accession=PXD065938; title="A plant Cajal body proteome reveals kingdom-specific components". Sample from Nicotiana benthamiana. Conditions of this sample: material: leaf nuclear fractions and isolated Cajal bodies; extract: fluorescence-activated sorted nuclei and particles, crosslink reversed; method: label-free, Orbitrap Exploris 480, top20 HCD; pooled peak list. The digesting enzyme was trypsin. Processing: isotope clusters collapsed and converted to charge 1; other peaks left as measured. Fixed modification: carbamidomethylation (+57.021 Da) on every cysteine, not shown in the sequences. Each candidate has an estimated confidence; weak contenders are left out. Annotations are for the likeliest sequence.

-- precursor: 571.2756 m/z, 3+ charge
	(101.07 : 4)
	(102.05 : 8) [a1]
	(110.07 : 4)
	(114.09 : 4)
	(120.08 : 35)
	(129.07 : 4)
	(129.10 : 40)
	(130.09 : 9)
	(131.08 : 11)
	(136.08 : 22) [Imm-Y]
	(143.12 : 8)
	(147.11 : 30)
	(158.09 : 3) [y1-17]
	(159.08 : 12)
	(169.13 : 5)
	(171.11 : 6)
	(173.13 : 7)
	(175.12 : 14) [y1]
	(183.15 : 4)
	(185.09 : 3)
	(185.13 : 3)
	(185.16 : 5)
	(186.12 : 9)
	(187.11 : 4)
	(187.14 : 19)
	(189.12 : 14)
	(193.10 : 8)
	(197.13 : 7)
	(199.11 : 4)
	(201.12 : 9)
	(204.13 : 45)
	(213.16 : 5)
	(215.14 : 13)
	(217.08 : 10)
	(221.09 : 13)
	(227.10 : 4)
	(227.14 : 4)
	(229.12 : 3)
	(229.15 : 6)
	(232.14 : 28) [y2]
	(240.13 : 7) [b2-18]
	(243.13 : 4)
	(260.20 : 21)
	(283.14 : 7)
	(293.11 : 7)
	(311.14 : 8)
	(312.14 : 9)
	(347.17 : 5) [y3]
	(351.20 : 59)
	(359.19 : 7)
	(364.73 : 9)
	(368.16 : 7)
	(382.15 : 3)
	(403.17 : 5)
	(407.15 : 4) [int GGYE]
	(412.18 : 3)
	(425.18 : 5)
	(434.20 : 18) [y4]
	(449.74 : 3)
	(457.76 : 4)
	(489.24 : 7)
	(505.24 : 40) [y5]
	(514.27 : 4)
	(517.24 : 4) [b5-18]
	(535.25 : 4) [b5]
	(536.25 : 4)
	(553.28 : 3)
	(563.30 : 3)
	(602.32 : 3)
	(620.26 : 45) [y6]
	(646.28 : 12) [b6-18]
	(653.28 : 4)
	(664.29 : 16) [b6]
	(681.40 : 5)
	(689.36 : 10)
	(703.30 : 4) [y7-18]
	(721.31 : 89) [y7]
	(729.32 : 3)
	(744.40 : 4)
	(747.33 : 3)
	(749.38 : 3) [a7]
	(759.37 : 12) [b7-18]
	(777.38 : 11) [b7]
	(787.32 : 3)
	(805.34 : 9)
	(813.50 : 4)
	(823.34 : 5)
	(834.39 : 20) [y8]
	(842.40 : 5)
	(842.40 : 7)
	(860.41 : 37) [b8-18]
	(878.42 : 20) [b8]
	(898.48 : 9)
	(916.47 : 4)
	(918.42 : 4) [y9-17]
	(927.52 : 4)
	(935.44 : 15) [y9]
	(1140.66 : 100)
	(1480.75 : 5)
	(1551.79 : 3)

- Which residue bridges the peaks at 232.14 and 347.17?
  A residue mass of 115.03, that of aspartate (D), matches the observed gap of 115.03.

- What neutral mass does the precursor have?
  That works out to 1710.805 Da: (m/z − 1.00728) × 3.

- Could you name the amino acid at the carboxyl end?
  The residue is arginine (R).

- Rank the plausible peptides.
  EKGGYEITITDASDGR
Estimated probability: 0.99